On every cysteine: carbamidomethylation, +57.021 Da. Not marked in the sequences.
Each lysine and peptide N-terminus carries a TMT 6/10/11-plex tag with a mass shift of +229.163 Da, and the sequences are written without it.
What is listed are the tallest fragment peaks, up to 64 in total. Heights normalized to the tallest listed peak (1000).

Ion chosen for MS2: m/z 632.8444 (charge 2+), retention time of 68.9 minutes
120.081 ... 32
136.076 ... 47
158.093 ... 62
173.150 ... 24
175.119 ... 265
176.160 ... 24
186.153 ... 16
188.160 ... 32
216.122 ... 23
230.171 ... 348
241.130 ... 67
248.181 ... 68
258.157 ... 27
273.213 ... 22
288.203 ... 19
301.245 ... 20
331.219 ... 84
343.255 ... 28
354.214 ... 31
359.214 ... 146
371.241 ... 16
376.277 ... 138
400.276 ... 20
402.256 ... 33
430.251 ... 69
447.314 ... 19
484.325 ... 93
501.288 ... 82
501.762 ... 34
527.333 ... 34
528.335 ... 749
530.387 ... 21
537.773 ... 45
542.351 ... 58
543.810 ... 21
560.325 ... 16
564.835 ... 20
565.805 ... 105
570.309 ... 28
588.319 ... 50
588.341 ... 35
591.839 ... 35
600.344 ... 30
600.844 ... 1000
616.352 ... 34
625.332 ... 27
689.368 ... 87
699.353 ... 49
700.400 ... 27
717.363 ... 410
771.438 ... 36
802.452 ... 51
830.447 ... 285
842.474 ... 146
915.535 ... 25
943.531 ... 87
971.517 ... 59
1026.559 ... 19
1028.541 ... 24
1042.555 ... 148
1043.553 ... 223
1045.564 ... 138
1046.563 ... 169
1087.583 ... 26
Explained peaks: 175.119 [y1], 359.214 [b1], 430.251 [b2], 501.288 [b3], 588.319 [b4], 717.363 [b5], 830.447 [b6], 943.531 [b7], 158.093 [y1-NH3], 258.157 [y2-CH4SO], 371.241 [y3-CH4SO], 484.325 [y4-CH4SO], 700.400 [y6-CH4SO], 771.438 [y7-CH4SO], 842.474 [y8-CH4SO], 570.309 [b4-H2O], 699.353 [b5-H2O], 331.219 [a1], 402.256 [a2], 560.325 [a4], 689.368 [a5], 802.452 [a6], 915.535 [a7], 600.844 [p-CH4SO++], 230.171 [tag ion]
Candidate: EAASELLM[Oxidation]R
Certainty: 99%
Theoretical neutral mass: 1263.6696 Da; Bonds covered: 8 of 8; From protein: Spectrin beta chain, non-erythrocytic 1 (Sptbn1, Q62261); Residues whose order the peaks leave open: none

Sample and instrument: The sample originates from Mus musculus. Sample conditions: material: spinal cord, Triton X-100 insoluble fraction; extract: 0.5% Triton X-100 insoluble fraction. Protease for the digest: trypsin. Data were collected on Orbitrap Fusion Lumos.